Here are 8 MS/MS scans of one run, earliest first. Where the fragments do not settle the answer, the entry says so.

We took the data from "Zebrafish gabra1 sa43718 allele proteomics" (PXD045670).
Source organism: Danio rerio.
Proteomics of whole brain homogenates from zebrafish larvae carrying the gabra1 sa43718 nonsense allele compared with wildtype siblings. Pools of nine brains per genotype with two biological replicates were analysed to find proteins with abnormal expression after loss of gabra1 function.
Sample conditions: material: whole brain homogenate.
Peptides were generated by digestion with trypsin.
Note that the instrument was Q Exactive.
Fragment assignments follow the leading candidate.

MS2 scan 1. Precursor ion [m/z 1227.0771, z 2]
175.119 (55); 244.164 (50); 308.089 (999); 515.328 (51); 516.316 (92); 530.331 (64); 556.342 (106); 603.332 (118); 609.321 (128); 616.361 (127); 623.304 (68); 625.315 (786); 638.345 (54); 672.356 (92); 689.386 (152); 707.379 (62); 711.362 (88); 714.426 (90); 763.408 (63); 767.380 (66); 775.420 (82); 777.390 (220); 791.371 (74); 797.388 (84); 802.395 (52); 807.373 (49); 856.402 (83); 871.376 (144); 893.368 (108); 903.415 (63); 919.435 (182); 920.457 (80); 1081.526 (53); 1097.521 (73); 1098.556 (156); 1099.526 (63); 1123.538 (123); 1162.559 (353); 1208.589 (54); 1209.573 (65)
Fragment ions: y1 = 175.119; b5 = 625.315; b8 = 920.457; b12++ = 711.362; b15++ = 903.415
Putative peptide: SHMRIHTGEKPFSC(+57.02)HQC(+57.02)GKR
Reliability: 60%
Other contenders: something unlisted (prob. 40%)

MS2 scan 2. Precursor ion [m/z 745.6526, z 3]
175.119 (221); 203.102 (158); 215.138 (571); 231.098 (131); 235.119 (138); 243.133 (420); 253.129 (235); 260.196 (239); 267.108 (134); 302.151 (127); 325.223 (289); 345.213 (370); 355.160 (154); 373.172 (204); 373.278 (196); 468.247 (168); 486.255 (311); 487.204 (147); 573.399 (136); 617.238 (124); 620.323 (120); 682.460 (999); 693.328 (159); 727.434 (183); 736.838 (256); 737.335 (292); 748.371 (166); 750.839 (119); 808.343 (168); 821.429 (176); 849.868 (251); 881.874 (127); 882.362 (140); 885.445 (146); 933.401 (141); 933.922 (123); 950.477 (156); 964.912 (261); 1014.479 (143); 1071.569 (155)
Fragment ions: y1 = 175.119; y5 = 620.323; y6 = 748.371; y7 = 885.445; y8 = 1014.479; y11++ = 693.328; y12++ = 750.839; y13++ = 808.343; y14++ = 881.874; b2 = 243.133; y5-NH3++ = 302.151; y8-CH4SO = 950.477; y14-CH4SO++ = 849.868; a2 = 215.138
Putative peptide: LETEM(+15.99)DDAYHEHQANM(+15.99)LR
Reliability: 99%
Modifications: oxidation on M5 and oxidation on M16
Theoretical neutral mass: 2233.9368 Da
Intensity explained: 33%
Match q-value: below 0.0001
From protein: Splicing factor, proline- and glutamine-rich (sfpq, A0A8M1PEX4)
Organism: Danio rerio

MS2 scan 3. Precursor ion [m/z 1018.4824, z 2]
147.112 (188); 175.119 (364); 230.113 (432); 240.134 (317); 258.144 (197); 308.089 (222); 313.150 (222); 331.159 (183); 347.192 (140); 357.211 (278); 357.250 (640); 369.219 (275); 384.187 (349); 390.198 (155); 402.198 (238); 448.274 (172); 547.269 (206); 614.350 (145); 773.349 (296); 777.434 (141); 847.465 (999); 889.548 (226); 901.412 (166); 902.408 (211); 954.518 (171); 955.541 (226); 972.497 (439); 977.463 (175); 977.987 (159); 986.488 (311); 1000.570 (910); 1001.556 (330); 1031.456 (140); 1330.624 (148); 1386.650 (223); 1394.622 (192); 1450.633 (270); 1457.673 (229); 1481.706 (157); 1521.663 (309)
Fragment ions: y1 = 147.112; y3 = 347.192; y5 = 547.269; y9 = 972.497; y13 = 1450.633; y14 = 1521.663; b2 = 230.113; b3 = 331.159; b4 = 402.198; y2-H2O = 258.144; y14-CH4SO = 1457.673; b3-H2O = 313.150; b4-H2O = 384.187; int. TAIA = 357.211
Putative peptide: TQTAIASEDM(+15.99)PNTLAEAEK
Reliability: 90%
Modifications: oxidation on M10
Theoretical neutral mass: 2034.9416 Da
Intensity explained: 33%

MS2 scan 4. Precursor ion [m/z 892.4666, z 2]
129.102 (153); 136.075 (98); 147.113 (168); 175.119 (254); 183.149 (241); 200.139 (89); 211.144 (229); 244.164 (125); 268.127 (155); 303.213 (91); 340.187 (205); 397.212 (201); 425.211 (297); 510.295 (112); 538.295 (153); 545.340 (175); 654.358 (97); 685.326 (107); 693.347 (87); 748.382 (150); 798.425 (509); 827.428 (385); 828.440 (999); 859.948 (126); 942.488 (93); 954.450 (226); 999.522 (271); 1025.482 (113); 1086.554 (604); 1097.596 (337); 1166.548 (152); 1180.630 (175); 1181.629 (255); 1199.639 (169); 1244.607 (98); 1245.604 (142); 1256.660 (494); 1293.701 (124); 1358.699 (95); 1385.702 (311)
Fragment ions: y1 = 175.119; y2 = 303.213; y4 = 545.340; y9 = 999.522; y10 = 1086.554; y11 = 1199.639; y12 = 1256.660; y13 = 1385.702; y15++ = 798.425; y11-H2O = 1181.629; b3-H2O = 268.127; int. PIE = 340.187; int. PIEGL = 510.295
Putative peptide: TSPIEGLSGNPADIEKR
Reliability: 99%
Modifications: none
Theoretical neutral mass: 1782.9112 Da
Intensity explained: 41%
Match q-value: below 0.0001
From protein: P-type Ca(2+) transporter (atp2b4, Q05AP2)
Organism: Danio rerio

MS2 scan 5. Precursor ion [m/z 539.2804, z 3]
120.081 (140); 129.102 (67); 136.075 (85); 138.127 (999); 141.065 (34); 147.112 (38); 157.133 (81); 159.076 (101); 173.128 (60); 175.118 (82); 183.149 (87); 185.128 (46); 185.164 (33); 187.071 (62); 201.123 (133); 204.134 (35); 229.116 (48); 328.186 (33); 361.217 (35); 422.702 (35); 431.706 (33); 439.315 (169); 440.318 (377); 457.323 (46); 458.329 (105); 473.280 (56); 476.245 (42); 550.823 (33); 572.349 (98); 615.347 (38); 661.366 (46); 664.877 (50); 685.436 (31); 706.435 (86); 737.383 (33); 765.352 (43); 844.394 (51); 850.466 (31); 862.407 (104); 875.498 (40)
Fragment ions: y1 = 175.118; y3 = 361.217; y4 = 476.245; y7 = 765.352; y8 = 862.407; y8++ = 431.706; b2 = 185.128; y8-H2O = 844.394; y8-H2O++ = 422.702; a2 = 157.133
Putative peptide: AILVDLEPGTMDSVR
Reliability: 80%
Other contenders: ALLVDLEPGTMDSVR (prob. 10%)
I/L variants: identical fragment masses.

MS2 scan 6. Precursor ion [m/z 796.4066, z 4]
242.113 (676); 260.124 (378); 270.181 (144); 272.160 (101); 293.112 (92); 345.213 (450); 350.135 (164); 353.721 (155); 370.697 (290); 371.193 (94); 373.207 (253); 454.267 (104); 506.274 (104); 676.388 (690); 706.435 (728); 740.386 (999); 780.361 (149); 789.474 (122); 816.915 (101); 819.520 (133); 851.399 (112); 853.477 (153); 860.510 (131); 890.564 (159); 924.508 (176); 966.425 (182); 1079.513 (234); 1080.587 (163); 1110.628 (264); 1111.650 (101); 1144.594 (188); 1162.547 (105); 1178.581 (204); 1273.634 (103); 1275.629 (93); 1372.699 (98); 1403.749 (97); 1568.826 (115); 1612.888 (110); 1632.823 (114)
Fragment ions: y4 = 506.274; y6 = 740.386; y6++ = 370.697; y7 = 853.477; y8 = 924.508; y10 = 1144.594; y11 = 1273.634; y14 = 1632.823; y14++ = 816.915; b3 = 260.124; b4 = 373.207; y6-CH4SO = 676.388; y7-CH4SO = 789.474; y8-CH4SO = 860.510; y10-CH4SO = 1080.587; y12-CH4SO = 1372.699; y14-CH4SO = 1568.826; b3-H2O = 242.113; b5-H2O = 454.267; a4 = 345.213; int. GIV = 270.181; int. TGI = 272.160; int. YE = 293.112; int. YEG = 350.135
Putative peptide: TTGIVLDAGDGVTHNVPVYEGYALPHAIM(+15.99)R
Reliability: 90%
Modifications: oxidation on M29
Theoretical neutral mass: 3181.5866 Da
Intensity explained: 67%
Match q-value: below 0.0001

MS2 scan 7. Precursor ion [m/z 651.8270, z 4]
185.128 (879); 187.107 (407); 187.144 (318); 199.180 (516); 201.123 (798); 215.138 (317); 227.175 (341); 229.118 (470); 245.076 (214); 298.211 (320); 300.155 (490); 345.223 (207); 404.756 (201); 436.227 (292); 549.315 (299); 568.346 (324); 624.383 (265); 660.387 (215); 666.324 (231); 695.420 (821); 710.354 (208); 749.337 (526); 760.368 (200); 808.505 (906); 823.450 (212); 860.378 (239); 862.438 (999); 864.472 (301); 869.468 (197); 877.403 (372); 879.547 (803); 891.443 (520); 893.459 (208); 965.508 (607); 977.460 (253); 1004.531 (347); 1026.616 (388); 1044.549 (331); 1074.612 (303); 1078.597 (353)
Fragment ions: y3++ = 187.144; y5 = 624.383; y6 = 695.420; y7 = 808.505; y7++ = 404.756; y8 = 879.547; y9 = 1026.616; b2 = 185.128; b3 = 300.155; b9 = 977.460; int. LANH = 436.227
Putative peptide: LADVDKDGYLDDEEFALANHLIK
Reliability: 90%
Modifications: none
Theoretical neutral mass: 2603.2755 Da
Intensity explained: 35%
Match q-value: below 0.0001

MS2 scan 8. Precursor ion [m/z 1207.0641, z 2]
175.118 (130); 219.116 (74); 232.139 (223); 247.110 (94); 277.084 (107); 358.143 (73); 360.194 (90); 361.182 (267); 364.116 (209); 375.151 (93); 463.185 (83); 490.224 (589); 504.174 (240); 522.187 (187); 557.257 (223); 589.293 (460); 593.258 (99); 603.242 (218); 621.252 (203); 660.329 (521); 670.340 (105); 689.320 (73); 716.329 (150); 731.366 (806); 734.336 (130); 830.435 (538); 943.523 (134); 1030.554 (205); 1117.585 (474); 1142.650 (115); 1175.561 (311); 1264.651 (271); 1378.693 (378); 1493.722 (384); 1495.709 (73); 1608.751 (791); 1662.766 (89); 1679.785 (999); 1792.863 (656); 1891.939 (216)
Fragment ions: y1 = 175.118; y2 = 232.139; y3 = 361.182; y4 = 490.224; y5 = 589.293; y6 = 660.329; y7 = 731.366; y8 = 830.435; y9 = 943.523; y10 = 1030.554; y11 = 1117.585; y12 = 1264.651; y13 = 1378.693; y14 = 1493.722; y15 = 1608.751; y16 = 1679.785; y17 = 1792.863; y18 = 1891.939; b4 = 375.151; b5 = 522.187; b6 = 621.252; b7 = 734.336; y16-NH3 = 1662.766; b5-H2O = 504.174; b6-CH4SO = 557.257; b6-H2O = 603.242; b7-CH4SO = 670.340; b7-H2O = 716.329; a6 = 593.258; int. M(+15.99)V-CO = 219.116; int. M(+15.99)V = 247.110; int. EM(+15.99) = 277.084; int. M(+15.99)VL = 360.194; int. SEM(+15.99) = 364.116; int. SEM(+15.99)V = 463.185
Putative peptide: SASEM(+15.99)VLADDNFSSIVAAVEEGR
Reliability: 99%
Modifications: oxidation on M5
Theoretical neutral mass: 2412.1115 Da
Intensity explained: 94%
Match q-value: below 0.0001